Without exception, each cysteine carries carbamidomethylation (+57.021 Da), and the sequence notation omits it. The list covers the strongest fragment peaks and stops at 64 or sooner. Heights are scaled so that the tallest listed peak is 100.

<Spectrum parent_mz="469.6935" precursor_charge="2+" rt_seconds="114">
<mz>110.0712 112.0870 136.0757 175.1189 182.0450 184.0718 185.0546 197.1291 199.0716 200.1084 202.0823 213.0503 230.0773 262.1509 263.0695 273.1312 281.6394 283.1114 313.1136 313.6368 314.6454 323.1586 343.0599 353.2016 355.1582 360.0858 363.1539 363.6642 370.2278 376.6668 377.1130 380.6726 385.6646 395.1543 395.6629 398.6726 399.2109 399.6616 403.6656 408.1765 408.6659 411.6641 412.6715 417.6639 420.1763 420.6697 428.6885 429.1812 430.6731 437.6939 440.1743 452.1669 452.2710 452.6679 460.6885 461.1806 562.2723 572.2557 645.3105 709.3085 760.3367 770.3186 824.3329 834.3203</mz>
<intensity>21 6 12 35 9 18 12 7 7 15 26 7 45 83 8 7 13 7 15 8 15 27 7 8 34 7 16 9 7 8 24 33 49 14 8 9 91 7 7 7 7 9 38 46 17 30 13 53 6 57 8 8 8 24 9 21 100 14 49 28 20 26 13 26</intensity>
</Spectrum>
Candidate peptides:
- NDM(ox)YHSR - 99%
Modified residues: oxidation on M3 | Error: +1.3 ppm | Bonds covered: 6 of 6 | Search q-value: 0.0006 | Protein match: Cystatin-C (CST3, P01034) | Location: 65-71 | Measured neutral mass: 937.372 Da | Termini: one end was not made by the enzyme | Residues whose order the peaks leave open: none
Ions assigned:
175.1189 → y1
262.1509 → y2
399.2109 → y3
562.2723 → y4
281.6394 → y4++
709.3085 → y5
355.1582 → y5++
824.3329 → y6
412.6715 → y6++
230.0773 → b2
377.1130 → b3
645.3105 → y5-CH4SO
323.1586 → y5-CH4SO++
760.3367 → y6-CH4SO
380.6726 → y6-CH4SO++
403.6656 → y6-H2O++
213.0503 → b2-NH3
313.1136 → b3-CH4SO
360.0858 → b3-NH3
202.0823 → a2
437.6939 → p-CH4SO++
460.6885 → p-H2O++
461.1806 → p-NH3++
263.0695 → DM(ox) internal
110.0712 → H immonium
112.0870 → R-NH3 immonium
136.0757 → Y immonium

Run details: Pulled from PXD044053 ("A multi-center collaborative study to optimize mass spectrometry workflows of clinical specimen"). Sample species: Homo sapiens. The protease here was trypsin. Ion dissociation was performed by HCD.